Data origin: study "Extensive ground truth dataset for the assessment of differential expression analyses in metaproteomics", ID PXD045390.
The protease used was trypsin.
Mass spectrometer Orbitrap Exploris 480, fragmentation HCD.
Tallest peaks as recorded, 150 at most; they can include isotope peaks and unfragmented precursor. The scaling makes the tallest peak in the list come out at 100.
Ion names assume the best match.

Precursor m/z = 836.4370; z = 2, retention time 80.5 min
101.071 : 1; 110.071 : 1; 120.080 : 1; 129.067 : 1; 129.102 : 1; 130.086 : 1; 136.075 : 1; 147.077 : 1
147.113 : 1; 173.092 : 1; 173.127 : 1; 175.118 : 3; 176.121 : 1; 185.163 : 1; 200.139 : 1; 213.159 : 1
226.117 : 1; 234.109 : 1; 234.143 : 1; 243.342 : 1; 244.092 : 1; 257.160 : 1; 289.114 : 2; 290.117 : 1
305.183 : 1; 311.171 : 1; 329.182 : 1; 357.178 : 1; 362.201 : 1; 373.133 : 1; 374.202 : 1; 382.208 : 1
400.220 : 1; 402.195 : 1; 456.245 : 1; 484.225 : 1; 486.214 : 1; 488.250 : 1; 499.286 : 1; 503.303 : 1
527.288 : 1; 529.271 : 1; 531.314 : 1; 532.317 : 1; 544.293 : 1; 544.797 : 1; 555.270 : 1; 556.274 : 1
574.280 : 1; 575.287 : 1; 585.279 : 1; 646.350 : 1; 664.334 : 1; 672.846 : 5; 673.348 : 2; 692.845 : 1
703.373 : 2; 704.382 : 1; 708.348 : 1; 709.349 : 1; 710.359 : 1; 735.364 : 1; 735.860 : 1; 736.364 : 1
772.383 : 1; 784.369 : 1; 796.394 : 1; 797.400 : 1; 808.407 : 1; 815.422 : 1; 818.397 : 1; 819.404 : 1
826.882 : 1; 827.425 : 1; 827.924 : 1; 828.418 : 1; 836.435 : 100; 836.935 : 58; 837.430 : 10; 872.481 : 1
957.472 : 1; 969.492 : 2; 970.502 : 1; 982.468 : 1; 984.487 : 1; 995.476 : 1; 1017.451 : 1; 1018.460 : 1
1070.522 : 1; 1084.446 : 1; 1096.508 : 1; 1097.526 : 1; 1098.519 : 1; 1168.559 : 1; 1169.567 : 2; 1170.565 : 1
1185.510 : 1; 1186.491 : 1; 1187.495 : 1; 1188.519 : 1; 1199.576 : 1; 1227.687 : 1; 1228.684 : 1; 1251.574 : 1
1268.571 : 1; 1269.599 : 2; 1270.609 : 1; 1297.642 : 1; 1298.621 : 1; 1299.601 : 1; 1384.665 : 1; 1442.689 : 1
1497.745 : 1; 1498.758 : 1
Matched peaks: 175.118 y1, 703.373 y6, 818.397 y7, 544.293 y9 2+, 672.846 y11 2+, 213.159 b2, 456.245 b4, 585.279 b5, 969.492 b8, 1169.567 b10, 1297.642 b11, 1384.665 b12, 692.845 b12 2+, 1497.745 b13, 957.472 y8-NH3, 1199.576 y10-NH3, 664.334 y11-NH3 2+, 1442.689 y12-NH3, 185.163 a2, 827.425 precursor-H2O 2+, 836.435 precursor 2+, 311.171 int QSL-H2O, 329.182 int QSL, 357.178 int LDQ, 373.133 int DQE, 527.288 int QEIR, 101.071 immonium Q, 176.121 y1 isotope, 544.797 y9 2+ isotope, 673.348 y11 2+ isotope, 704.382 y6 isotope, 819.404 y7 isotope, 827.924 precursor-H2O 2+ isotope, 828.418 precursor-H2O 2+ 2nd isotope, 836.935 precursor 2+ isotope, 837.430 precursor 2+ 2nd isotope, 970.502 b8 isotope, 1170.565 b10 isotope, 1498.758 b13 isotope
Interpretation: VLDQEIRDAEQSLR
Chance of being right: 0.99
PTMs: none
Chemical formula: C69H118N22O26
Theoretical neutral mass: 1670.8588 Da
Share of listed intensity explained: 84%
Cleavages seen: 10 of 13
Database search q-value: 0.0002